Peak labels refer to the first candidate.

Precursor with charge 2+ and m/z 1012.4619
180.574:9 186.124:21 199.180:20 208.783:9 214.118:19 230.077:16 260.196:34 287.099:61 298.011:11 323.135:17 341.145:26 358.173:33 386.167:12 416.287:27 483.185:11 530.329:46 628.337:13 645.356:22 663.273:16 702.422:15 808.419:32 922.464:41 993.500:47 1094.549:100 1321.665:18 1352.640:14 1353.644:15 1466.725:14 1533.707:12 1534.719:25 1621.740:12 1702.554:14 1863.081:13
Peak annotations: 260.20 -> y2+, 416.29 -> y4+, 530.33 -> y5+, 645.36 -> y6+, 808.42 -> y7+, 922.46 -> y8+, 993.50 -> y9+, 1094.55 -> y10+, 1321.67 -> y12+, 287.10 -> b3+, 386.17 -> b4+, 1621.74 -> y15-NH3+, 483.19 -> b5-H2O+, 358.17 -> a4+, 186.12 -> NV-CO internal, 214.12 -> NV internal, 230.08 -> DN internal
Best match: GDNVDSDNITANYDNGVLK, firm
Mods: none
Monoisotopic mass: 2022.9130 Da
Error: -1.9 ppm
Species: Chlorobaculum tepidum
Specificity: one end was not made by the enzyme
Residues whose order the peaks leave open: G1-N3, D5-D7, N8-I9, G16-V17, L18-K19

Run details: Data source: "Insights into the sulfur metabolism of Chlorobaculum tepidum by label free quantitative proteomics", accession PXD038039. Sample species: Chlorobaculum tepidum TLS. Experimental condition: material: whole cell lysate; time: 40 hours post incubation. Proteins were subjected to digestion with trypsin. Precursors were fragmented using HCD.